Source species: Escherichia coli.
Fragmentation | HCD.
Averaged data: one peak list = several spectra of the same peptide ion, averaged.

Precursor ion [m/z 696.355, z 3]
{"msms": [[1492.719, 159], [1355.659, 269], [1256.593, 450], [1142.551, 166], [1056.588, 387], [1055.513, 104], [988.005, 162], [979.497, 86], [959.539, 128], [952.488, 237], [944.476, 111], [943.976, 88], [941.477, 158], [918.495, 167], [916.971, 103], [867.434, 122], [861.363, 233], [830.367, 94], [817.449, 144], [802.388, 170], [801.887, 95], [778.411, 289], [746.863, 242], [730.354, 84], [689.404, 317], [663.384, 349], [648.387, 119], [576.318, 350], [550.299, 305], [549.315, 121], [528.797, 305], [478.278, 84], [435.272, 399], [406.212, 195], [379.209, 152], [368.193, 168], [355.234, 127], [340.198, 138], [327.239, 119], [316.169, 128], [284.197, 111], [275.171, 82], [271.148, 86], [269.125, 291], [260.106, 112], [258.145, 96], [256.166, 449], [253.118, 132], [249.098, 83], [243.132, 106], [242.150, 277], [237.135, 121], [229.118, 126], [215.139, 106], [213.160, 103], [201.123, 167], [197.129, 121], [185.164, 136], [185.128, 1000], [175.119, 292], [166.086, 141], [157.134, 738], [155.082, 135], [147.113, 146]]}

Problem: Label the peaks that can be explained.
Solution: y1 +K 147.11 | y2 +Q 275.17 | y3 +M 406.21 | y5 +GI 576.32 | y6 +L 689.40 | y9 +GNV 959.54 | y10 +P 1056.59 | y10++ 528.80 | b2 +IA 185.13 | b3 +M 316.17 | b8 861.36 | y2-NH3 258.15 | a2 157.13 | int(PGN) 269.13 | int(LGI) 284.20 | int(PGNV) 368.19

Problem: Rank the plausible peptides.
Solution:
1. IAMVESDDVAPGNVLGIMQK (high)

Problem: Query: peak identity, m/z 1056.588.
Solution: That's y10 at m/z 1056.588, in other words the last 10 residues (PGNVLGIMQK), charge 1+.

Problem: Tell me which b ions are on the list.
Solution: b2, b3 and b8.

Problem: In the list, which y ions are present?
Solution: y1, y2, y3, y5, y6, y9 and y10.